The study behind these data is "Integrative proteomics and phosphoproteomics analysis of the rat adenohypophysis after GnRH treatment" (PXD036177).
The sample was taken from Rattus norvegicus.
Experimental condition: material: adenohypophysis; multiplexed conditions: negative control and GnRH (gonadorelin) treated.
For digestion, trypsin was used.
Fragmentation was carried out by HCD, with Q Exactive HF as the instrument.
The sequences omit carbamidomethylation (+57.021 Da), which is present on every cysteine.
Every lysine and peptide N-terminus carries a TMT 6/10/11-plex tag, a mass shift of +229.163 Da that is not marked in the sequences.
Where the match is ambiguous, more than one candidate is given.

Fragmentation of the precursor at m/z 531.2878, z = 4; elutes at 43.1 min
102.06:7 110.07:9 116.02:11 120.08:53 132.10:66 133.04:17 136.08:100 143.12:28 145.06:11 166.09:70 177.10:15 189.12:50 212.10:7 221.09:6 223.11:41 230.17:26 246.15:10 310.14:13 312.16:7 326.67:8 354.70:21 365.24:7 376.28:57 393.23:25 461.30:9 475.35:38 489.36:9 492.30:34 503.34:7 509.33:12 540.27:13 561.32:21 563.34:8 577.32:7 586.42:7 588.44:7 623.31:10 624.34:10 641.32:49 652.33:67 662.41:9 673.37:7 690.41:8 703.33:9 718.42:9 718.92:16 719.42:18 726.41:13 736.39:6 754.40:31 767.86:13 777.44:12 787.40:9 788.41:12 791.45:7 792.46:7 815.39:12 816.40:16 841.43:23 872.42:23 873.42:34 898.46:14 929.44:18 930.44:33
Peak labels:
- y1+, 376.28
- y2+, 475.35
- b9++, 703.33
- b10++, 767.86
- b11-H2O++, 815.39
- immonium E, 102.06
- immonium H, 110.07
- immonium F, 120.08
- immonium Y, 136.08
- cleaved tag, 230.17
Peptide candidates:
* LQYFEDHENEIVK: 90%
Mods: only the fixed ones
Calculated monoisotopic mass: 2121.1148 Da
Source protein: IQ motif containing GTPase activating protein 2 (Iqgap2, A0A8I6AM38)
Protein positions: 744-756
Measured neutral mass: 2121.122 Da
Another precursor seems to contribute: YVCYGGL, 2+, precursor 530.77. Ions: y1+ 132.10, y2+ 189.12, y3+ 246.15, b2+ 492.30, b3+ 652.33, b5+ 872.42, b6+ 929.44